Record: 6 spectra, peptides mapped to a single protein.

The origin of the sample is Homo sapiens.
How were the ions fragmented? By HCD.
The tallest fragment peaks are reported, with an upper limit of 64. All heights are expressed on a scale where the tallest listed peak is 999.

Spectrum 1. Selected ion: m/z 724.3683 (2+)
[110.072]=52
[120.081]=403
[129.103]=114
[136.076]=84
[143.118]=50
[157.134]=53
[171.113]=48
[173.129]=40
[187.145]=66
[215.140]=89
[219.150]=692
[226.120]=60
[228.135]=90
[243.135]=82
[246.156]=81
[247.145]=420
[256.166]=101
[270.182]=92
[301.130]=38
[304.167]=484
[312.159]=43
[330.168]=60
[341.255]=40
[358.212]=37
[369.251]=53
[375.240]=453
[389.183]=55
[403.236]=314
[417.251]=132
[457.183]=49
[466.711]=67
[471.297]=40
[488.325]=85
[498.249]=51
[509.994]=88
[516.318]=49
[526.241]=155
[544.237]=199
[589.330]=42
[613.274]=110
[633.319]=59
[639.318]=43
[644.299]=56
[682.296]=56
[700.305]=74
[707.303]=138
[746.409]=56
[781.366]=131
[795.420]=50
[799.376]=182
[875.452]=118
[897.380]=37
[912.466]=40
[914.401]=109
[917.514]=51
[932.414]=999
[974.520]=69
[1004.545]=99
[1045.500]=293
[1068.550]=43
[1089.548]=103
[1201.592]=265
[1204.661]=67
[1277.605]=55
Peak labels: 544.237 -> y5, 707.303 -> y6 +Y, 932.414 -> y8 +PQ, 466.711 -> y8^2, 1045.500 -> y9 +I, 1201.592 -> y11 +GV, 247.145 -> b2 +FV, 304.167 -> b3 +G, 403.236 -> b4 +V, 516.318 -> b5 +I, 914.401 -> y8-H2O, 219.150 -> a2, 375.240 -> a4, 488.325 -> a5, 226.120 -> internal-PQ, 256.166 -> internal-VGV, 270.182 -> internal-GVI, 301.130 -> internal-YH, 369.251 -> internal-VGVI, 389.183 -> internal-PQY, 526.241 -> internal-PQYH, 613.274 -> internal-PQYHS, 700.305 -> internal-PQYHSS, 110.072 -> imm H, 120.081 -> imm F, 136.076 -> imm Y
ID: FVGVIPQYHSSVN(+0.98) - secure, 99%

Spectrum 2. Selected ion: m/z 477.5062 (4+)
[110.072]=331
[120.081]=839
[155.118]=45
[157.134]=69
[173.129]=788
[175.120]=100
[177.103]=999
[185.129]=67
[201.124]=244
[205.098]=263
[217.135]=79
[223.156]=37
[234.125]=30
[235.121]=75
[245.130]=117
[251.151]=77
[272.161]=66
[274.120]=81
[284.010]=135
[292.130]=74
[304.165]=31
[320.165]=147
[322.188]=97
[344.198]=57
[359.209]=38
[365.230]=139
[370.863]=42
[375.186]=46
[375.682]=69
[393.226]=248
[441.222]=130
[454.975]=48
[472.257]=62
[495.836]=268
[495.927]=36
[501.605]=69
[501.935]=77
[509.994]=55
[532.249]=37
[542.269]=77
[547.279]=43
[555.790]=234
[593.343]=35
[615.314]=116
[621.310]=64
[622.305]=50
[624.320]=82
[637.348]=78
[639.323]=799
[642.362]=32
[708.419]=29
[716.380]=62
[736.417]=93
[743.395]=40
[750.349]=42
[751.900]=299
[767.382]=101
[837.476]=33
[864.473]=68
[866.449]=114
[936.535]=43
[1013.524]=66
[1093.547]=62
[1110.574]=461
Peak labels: 175.120 -> y1 +R, 304.165 -> y2 +E, 441.222 -> y3 +H, 542.269 -> y4 +T, 639.323 -> y5 +P, 320.165 -> y5^2, 767.382 -> y6 +Q, 866.449 -> y7 +V, 1013.524 -> y8 +F, 1110.574 -> y9 +P, 555.790 -> y9^2, 370.863 -> y9^3, 624.320 -> y10^2 +H, 716.380 -> y12^2 +AL, 751.900 -> y13^2 +A, 501.605 -> y13^3, 205.098 -> b2 +GF, 292.130 -> b3 +S, 621.310 -> y5-H2O, 750.349 -> y6-NH3, 375.186 -> y6-H2O^2, 375.682 -> y6-NH3^2, 1093.547 -> y9-NH3, 615.314 -> y10-H2O^2, 274.120 -> b3-H2O, 642.362 -> b7-H2O, 177.103 -> a2, 157.134 -> internal-LA-CO, 173.129 -> internal-SL-CO, 185.129 -> internal-LA, 201.124 -> internal-SL, 217.135 -> internal-PF-CO, 223.156 -> internal-LH-CO, 235.121 -> internal-HP, 245.130 -> internal-PF, 251.151 -> internal-LH, 272.161 -> internal-SLA, 322.188 -> internal-ALH, 344.198 -> internal-PFV, 393.226 -> internal-AALH, 472.257 -> internal-PFVQ, 110.072 -> imm H, 120.081 -> imm F, 501.935 -> y13^3 M+1
ID: GFSLAALHPFVQPTHER - secure, 99%

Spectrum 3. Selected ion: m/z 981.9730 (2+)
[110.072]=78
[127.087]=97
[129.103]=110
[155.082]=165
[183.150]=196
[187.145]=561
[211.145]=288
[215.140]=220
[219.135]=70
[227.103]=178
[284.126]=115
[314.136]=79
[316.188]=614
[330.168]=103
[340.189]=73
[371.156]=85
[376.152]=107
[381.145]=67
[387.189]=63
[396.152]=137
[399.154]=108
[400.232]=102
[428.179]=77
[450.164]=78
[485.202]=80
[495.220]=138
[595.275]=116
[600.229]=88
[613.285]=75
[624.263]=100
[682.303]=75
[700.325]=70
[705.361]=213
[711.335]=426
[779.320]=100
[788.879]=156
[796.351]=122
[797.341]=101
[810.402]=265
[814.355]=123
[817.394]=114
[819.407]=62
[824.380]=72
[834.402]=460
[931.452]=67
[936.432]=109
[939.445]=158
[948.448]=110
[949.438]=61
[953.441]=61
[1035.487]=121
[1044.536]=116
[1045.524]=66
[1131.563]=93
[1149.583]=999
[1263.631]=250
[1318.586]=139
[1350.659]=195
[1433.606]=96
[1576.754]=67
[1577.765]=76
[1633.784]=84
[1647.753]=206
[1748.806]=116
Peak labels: 219.135 -> y2 +LS, 316.188 -> y3 +P, 711.335 -> y6 +HEE, 810.402 -> y7 +V, 939.445 -> y8 +E, 1149.583 -> y10 +PL, 1263.631 -> y11 +N, 1350.659 -> y12 +S, 1576.754 -> y14 +PE, 788.879 -> y14^2, 1633.784 -> y15 +G, 817.394 -> y15^2, 1748.806 -> y16 +D, 931.452 -> y17^2 +L, 215.140 -> b2 +TL, 330.168 -> b3 +D, 387.189 -> b4 +G, 613.285 -> b6 +PE, 814.355 -> b8 +SN, 1647.753 -> b15, 824.380 -> b15^2, 1131.563 -> y10-H2O, 595.275 -> b6-H2O, 682.303 -> b7-H2O, 796.351 -> b8-H2O, 797.341 -> b8-NH3, 187.145 -> a2, 127.087 -> internal-GP-CO, 155.082 -> internal-GP, 183.150 -> internal-PL-CO, 211.145 -> internal-PL, 227.103 -> internal-PE, 284.126 -> internal-GPE, 314.136 -> internal-PES, 340.189 -> internal-PLE, 371.156 -> internal-GPES, 396.152 -> internal-HEE, 399.154 -> internal-DGPE, 428.179 -> internal-PESN, 495.220 -> internal-EVHE, 705.361 -> internal-PLEVHE, 110.072 -> imm H, 1577.765 -> y14 M+1
ID: TLDGPESNPLEVHEEPLS - secure, 99%

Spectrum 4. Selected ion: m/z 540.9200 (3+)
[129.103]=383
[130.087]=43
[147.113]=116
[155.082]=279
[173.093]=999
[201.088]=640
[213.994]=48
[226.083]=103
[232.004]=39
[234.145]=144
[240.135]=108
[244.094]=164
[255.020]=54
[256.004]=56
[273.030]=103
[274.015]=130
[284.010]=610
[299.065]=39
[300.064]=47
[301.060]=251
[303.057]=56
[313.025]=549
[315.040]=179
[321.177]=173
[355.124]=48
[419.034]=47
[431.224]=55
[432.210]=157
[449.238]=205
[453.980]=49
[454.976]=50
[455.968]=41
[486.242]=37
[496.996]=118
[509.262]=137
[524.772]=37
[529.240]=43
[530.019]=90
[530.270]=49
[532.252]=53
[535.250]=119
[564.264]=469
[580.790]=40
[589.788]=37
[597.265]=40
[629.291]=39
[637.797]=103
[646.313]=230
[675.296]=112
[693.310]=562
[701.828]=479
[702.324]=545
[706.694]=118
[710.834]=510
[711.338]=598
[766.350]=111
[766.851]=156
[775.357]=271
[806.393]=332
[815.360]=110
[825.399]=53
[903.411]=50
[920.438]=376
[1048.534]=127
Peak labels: 147.113 -> y1 +K, 234.145 -> y2 +S, 321.177 -> y3 +S, 449.238 -> y4 +Q, 564.264 -> y5 +D, 693.310 -> y6 +E, 806.393 -> y7 +L, 920.438 -> y8 +N, 1048.534 -> y9 +K, 524.772 -> y9^2, 646.313 -> y11^2 +NE, 710.834 -> y12^2 +E, 775.357 -> y13^2 +E, 201.088 -> b2 +AE, 815.360 -> b7, 529.240 -> b9^2 +LE, 129.103 -> y1-H2O, 130.087 -> y1-NH3, 431.224 -> y4-H2O, 432.210 -> y4-NH3, 675.296 -> y6-H2O, 903.411 -> y8-NH3, 637.797 -> y11-NH3^2, 701.828 -> y12-H2O^2, 702.324 -> y12-NH3^2, 766.350 -> y13-H2O^2, 766.851 -> y13-NH3^2, 173.093 -> a2, 535.250 -> precursor-NH3^3, 226.083 -> internal-EN-H2O, 244.094 -> internal-EN, 711.338 -> y12^2 M+1
ID: AEENEKNLEDQSSK - secure, 99%

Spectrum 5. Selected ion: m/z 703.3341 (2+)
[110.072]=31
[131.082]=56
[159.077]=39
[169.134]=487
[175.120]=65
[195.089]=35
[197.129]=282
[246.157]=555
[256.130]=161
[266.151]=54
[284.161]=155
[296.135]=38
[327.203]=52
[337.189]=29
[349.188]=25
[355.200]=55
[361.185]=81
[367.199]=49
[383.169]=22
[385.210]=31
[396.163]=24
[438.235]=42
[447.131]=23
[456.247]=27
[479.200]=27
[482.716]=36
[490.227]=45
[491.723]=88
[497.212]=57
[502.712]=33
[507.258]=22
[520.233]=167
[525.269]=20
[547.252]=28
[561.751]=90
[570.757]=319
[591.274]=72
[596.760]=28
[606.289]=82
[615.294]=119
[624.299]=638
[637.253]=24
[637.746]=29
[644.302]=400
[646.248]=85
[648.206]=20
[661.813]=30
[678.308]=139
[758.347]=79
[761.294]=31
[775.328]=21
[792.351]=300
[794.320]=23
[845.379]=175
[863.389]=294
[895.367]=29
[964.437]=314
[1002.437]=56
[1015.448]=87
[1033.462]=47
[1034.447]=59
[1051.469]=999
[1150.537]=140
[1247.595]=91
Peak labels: 175.120 -> y1 +R, 246.157 -> y2 +A, 361.185 -> y3 +D, 490.227 -> y4 +E, 591.274 -> y5 +T, 678.308 -> y6 +S, 792.351 -> y7 +N, 863.389 -> y8 +A, 964.437 -> y9 +T, 1051.469 -> y10 +S, 1150.537 -> y11 +V, 1247.595 -> y12 +P, 624.299 -> y12^2, 159.077 -> b2 +SA, 256.130 -> b3 +P, 355.200 -> b4 +V, 775.328 -> y7-NH3, 845.379 -> y8-H2O, 1033.462 -> y10-H2O, 1034.447 -> y10-NH3, 615.294 -> y12-H2O^2, 337.189 -> b4-H2O, 525.269 -> b6-H2O, 131.082 -> a2, 327.203 -> a4, 169.134 -> internal-PV-CO, 197.129 -> internal-PV, 266.151 -> internal-PVS-H2O, 284.161 -> internal-PVS, 385.210 -> internal-PVST, 456.247 -> internal-PVSTA
ID: SAPVSTANSTEDAR - secure, 99%

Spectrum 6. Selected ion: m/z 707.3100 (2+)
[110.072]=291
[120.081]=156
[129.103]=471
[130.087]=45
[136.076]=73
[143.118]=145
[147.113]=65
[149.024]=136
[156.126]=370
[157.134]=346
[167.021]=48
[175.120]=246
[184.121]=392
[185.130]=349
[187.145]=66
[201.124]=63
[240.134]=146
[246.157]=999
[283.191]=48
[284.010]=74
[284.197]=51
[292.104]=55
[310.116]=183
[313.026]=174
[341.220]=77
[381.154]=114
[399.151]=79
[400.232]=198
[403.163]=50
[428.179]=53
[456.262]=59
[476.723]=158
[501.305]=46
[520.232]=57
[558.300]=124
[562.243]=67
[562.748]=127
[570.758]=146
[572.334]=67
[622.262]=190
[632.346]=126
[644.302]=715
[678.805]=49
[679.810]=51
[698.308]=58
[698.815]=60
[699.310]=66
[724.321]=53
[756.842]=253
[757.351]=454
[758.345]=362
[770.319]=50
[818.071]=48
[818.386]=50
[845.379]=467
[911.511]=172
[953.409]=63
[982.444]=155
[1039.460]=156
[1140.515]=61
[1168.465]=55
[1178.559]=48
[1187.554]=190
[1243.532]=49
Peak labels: 175.120 -> y1 +R, 246.157 -> y2 +A, 644.302 -> y6, 758.345 -> y7 +N, 845.379 -> y8 +S, 982.444 -> y9 +H, 1039.460 -> y10 +G, 520.232 -> y10^2, 1140.515 -> y11 +T, 570.758 -> y11^2, 1168.465 -> b11, 562.243 -> y11-NH3^2, 698.308 -> precursor-H2O^2, 399.151 -> internal-PGED, 110.072 -> imm H, 698.815 -> precursor-H2O^2 M+1, 699.310 -> precursor-H2O^2 M+2
ID: IC(+57.02)TGHSNPGEDAR - probable, 90%

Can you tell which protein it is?
Raftlin (RFTN1, Q14699).

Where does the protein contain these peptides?
GFSLAALHPFVQPTHER (76-92), FVGVIPQYHSSVN (158-170), SAPVSTANSTEDAR (175-188), TLDGPESNPLEVHEEPLS (257-274), AEENEKNLEDQSSK (474-487), ICTGHSNPGEDAR (550-562).

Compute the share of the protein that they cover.
The protein has 578 residues and they cover 89 of them (15%).